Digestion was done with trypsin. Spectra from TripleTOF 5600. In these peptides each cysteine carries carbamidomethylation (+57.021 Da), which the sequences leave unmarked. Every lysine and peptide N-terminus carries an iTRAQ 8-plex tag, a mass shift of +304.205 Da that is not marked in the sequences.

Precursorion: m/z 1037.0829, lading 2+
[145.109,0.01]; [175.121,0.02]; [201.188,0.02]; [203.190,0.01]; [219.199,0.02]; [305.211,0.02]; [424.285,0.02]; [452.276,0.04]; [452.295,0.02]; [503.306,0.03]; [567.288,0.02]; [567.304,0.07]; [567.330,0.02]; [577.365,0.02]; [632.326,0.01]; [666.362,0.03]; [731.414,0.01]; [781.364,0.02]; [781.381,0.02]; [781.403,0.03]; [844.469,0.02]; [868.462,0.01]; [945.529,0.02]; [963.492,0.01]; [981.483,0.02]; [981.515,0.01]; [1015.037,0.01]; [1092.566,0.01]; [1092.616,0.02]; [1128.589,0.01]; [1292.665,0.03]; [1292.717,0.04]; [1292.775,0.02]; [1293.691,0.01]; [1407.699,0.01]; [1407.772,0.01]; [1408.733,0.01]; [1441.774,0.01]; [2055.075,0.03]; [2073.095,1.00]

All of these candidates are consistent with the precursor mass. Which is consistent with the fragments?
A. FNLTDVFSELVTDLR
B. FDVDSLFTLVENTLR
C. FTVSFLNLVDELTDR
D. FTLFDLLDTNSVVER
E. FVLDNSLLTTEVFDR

The answer is B, FDVDSLFTLVENTLR. For the b and y ions, the match counts are 3 for A, 13 for B, 2 for C, 3 for D and 2 for E.

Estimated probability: 99%
Ion assignments:
* 175.121 = y(1)
* 305.211 = cleaved tag
* 424.285 = a(1)
* 452.276 = b(1)
* 567.304 = b(2)
* 632.326 = y(5)
* 731.414 = y(6)
* 781.403 = b(4)
* 945.529 = y(8)
* 963.492 = b(6)-H2O
* 981.515 = b(6)
* 1092.616 = y(9)
* 1128.589 = b(7)
* 1292.717 = y(11)
* 1407.772 = y(12)
* 1441.774 = b(10)